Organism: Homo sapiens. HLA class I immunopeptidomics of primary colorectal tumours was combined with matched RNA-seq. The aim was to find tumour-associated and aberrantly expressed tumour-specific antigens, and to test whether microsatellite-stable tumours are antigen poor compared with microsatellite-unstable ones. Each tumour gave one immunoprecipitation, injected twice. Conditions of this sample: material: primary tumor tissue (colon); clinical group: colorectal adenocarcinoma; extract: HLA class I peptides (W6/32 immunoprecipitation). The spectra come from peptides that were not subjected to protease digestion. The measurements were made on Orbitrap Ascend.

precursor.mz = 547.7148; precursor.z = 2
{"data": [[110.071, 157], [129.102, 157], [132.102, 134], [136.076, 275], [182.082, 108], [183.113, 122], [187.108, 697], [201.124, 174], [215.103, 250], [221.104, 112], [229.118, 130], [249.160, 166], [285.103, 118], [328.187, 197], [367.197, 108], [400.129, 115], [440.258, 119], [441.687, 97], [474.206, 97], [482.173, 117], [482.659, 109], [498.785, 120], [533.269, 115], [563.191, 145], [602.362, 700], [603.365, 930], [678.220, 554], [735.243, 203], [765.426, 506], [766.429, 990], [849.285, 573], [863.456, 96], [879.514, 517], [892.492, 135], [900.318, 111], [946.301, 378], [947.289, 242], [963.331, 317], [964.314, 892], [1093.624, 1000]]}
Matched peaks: {"132.102": "y1 +L", "285.103": "b2 +M(ox)H", "400.129": "b3 +D", "563.191": "b4 +Y", "678.220": "b5 +D", "735.243": "b6 +G", "849.285": "b7 +N", "963.331": "b8 +N", "482.173": "b8^2", "229.118": "y2-17", "221.104": "b2-64", "946.301": "b8-17", "110.071": "imm H", "136.076": "imm Y"}
Peptide: M(ox)HDYDGNNL [confident, 98%]
Modifications: oxidation on M1 | Chemical formula: C44H63N13O18S | Calculated monoisotopic mass: 1093.4135 Da | Matched intensity: 28% | Bond coverage: 7 of 8 | Protein: Multiple coagulation factor deficiency protein 2 (MCFD2, Q8NI22) | Organism: Homo sapiens | Measured neutral mass: 1093.415 Da | Order not fixed by the main ion series: M1-H2